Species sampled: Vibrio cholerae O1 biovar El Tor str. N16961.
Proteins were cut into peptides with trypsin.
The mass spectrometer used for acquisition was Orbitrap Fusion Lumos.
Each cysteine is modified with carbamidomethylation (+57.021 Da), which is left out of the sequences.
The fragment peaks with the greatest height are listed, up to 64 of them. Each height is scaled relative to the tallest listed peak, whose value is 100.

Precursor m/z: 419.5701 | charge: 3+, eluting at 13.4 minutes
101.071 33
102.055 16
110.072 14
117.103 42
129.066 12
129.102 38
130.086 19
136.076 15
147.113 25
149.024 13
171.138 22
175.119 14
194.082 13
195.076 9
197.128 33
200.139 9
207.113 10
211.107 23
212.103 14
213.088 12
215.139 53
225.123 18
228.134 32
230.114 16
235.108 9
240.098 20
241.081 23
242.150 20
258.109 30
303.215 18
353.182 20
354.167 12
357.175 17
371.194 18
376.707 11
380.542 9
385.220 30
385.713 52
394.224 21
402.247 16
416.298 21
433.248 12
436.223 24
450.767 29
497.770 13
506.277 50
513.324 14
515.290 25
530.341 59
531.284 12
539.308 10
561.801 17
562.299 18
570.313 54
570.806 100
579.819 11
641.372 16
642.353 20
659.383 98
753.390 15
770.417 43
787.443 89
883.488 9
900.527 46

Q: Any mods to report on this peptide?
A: No.

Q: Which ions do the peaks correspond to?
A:
ion	m/z
y1 +K	147.11
y2 +R	303.22
y3 +L	416.30
y4 +N	530.34
y5 +E	659.38
y6 +Q	787.44
y6++	394.22
y7 +L	900.53
y7++	450.77
y8++ +E	515.29
b2 +VQ	228.13
b3 +E	357.18
y1-H2O	129.10
y1-NH3	130.09
y5-H2O	641.37
y5-NH3	642.35
y6-NH3	770.42
y6-H2O++	385.22
y6-NH3++	385.71
y9-H2O++	570.31
y9-NH3++	570.81
b2-NH3	211.11
a2	200.14
internal-QE-CO	230.11
internal-QE-H2O	240.10
internal-LQ	242.15
internal-QE	258.11
internal-QEL-H2O	353.18
internal-QEL	371.19
Imm-Q	101.07
Imm-E	102.06

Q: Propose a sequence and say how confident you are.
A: VQELQENLRK
Certainty: 0.99

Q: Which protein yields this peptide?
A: Sec-independent protein translocase protein TatB (tatB, P57063), residues 56 to 65.

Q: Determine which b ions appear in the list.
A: b2 and b3.

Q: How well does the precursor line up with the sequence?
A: Compared with the calculated m/z (419.5701), the error amounts to 0.0 ppm.

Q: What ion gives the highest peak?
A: The ion at m/z 570.806 is y9-NH3++, corresponding to the last 9 residues (QELQENLRK), charge 2+ after loss of ammonia.